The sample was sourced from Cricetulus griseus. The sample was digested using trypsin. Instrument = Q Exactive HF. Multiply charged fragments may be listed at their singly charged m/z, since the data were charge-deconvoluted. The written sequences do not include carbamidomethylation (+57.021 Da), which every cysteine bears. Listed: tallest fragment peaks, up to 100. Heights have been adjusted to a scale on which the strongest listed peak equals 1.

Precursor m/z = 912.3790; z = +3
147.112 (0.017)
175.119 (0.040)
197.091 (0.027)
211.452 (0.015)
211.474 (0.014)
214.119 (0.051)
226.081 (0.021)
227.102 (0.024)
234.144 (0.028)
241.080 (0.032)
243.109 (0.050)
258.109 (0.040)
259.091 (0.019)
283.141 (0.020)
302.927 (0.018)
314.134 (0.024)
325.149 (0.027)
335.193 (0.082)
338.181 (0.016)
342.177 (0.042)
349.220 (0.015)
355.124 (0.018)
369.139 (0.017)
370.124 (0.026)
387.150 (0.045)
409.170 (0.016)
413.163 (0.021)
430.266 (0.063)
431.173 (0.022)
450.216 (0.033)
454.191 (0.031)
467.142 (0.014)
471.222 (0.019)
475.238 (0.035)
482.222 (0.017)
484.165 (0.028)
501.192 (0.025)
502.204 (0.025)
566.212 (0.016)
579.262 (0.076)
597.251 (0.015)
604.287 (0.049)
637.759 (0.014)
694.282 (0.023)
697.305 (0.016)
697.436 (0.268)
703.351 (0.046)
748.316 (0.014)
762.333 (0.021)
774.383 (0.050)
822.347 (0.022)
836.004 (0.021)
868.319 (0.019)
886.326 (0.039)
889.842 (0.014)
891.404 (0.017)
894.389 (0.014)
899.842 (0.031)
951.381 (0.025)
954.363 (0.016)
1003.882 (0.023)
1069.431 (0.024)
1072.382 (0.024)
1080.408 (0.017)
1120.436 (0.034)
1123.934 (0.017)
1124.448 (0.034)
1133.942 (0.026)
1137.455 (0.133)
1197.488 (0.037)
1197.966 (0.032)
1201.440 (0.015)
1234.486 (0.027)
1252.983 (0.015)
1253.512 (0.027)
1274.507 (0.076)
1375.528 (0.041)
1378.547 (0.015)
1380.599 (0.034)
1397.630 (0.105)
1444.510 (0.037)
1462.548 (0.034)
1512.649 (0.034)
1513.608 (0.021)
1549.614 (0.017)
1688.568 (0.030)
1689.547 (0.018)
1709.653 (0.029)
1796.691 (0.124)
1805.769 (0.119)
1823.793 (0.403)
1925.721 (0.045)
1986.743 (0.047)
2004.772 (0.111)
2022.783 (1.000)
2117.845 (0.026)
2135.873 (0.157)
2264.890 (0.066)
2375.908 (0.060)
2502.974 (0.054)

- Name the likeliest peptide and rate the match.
  #1 VNQEELPESCSSTHGEEQDEDTSK (99%)

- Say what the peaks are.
  147.112 = y1 | 197.091 = b2-NH3 | 214.119 = b2 | 227.102 = int(PE) | 234.144 = y2 | 241.080 = int(EE-H2O) | 243.109 = int(NQ) | 258.109 = int(QE) | 259.091 = int(EE) | 314.134 = int(PES) | 325.149 = b3-NH3 | 335.193 = y3 | 342.177 = b3 | 369.139 = int(QEE-H2O) | 387.150 = int(QEE) | 450.216 = y4 | 454.191 = b4-NH3 | 471.222 = b4 | 501.192 = int(NQEE) | 579.262 = y5 | 637.759 = y11^2 | 694.282 = y6 | 822.347 = y7 | 889.842 = y16-H2O^2 | 951.381 = y8 | 954.363 = y17-H2O^2 | 1120.436 = y10-NH3 | 1123.934 = y20-H2O^2 | 1124.448 = y20-NH3^2 | 1137.455 = y10 | 1197.488 = y21^2 | 1252.983 = y22-NH3^2 | 1274.507 = y11 | 1549.614 = y14 | 1709.653 = y15 | 1796.691 = y16 | 1925.721 = y17 | 2004.772 = y18-H2O | 2022.783 = y18 | 2117.845 = y19-H2O | 2135.873 = y19 | 2264.890 = y20 | 2375.908 = y21-H2O

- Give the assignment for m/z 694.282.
  m/z 694.282 corresponds to y6, i.e. the last 6 residues (DEDTSK), charge 1+.